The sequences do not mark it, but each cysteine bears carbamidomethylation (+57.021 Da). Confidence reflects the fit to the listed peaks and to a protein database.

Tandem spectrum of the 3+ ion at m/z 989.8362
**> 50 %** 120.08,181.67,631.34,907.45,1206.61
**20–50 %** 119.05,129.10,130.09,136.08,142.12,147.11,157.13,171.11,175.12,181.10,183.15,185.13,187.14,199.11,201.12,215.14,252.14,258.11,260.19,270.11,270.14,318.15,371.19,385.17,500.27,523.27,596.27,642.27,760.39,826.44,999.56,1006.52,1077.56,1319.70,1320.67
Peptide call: ITPTADAADFKGVDFVIEAVFENQELK (90%)
Modified residues: none | Backbone bonds with an ion: 10 of 26 | Protein match: Probable fatty oxidation protein FadB (fadB, O53872) | Position in protein: 393-419 | Order not shown by the fragments: I1-T2, P3-V16, N23-E25
Ion assignments:
147.11 y1
260.19 y2
631.34 y5
760.39 y6
907.45 y7
1006.52 y8
1077.56 y9
1206.61 y10
1319.70 y11
215.14 b2
129.10 y1-H2O
130.09 y1-NH3
500.27 y4-NH3
187.14 a2
171.11 int AV
181.10 int TP-H2O
199.11 int TP
252.14 int PTA-H2O
258.11 int QE
270.14 int PTA
371.19 int QEL
385.17 int PTAD
120.08 imm. F

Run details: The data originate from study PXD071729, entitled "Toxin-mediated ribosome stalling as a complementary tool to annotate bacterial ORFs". Species: Mycobacterium tuberculosis H37Rv. The protein sample was treated with trypsin for digestion. Instrument | Orbitrap Eclipse.